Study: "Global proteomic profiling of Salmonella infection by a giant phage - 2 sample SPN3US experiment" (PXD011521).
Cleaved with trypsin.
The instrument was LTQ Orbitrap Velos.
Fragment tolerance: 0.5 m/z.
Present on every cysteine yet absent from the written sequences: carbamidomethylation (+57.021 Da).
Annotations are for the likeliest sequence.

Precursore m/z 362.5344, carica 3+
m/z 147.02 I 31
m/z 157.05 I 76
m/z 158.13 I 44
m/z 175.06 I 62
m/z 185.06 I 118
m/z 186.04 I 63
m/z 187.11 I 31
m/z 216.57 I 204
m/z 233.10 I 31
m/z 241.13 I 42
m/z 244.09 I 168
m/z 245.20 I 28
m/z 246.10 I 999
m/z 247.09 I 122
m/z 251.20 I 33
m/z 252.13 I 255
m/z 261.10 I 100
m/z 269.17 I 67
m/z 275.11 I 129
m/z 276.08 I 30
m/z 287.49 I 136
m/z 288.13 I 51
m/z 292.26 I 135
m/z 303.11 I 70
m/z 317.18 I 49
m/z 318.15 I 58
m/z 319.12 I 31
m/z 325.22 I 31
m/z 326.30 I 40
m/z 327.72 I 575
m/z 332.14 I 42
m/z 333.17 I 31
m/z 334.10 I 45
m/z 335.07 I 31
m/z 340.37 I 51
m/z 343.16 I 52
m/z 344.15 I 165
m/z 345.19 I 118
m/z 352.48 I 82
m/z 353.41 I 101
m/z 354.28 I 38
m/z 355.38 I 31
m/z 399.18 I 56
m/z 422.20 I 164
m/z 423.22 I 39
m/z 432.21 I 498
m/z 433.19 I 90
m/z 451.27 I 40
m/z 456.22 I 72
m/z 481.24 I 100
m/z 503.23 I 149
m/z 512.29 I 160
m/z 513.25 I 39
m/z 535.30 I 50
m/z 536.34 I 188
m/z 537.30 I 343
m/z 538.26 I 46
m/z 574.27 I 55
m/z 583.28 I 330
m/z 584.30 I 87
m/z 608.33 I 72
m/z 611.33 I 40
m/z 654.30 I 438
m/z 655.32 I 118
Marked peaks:
y1 175.06
y2 246.10
y4 432.21
y4 2+ 216.57
y5 503.23
y5 2+ 252.13
y6 574.27
y6 2+ 287.49
y9 2+ 451.27
b2 185.06
b4 399.18
b5 512.29
b6 583.28
b6 2+ 292.26
b7 654.30
b7 2+ 327.72
y3-H2O 343.16
y7 2+ or y3-NH3 344.15
y4 iso1 433.19
b5 iso1 513.25
b6 iso1 584.30
b7 iso1 655.32
Peptide: LADVLAAAN(+0.98)AR
ID confidence: high, 95%
Modified residues: deamidation on N9 | Precursor error: -5.8 ppm | Bonds covered: 7 of 10 | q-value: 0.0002 | Precursor neutral mass: 1084.581 Da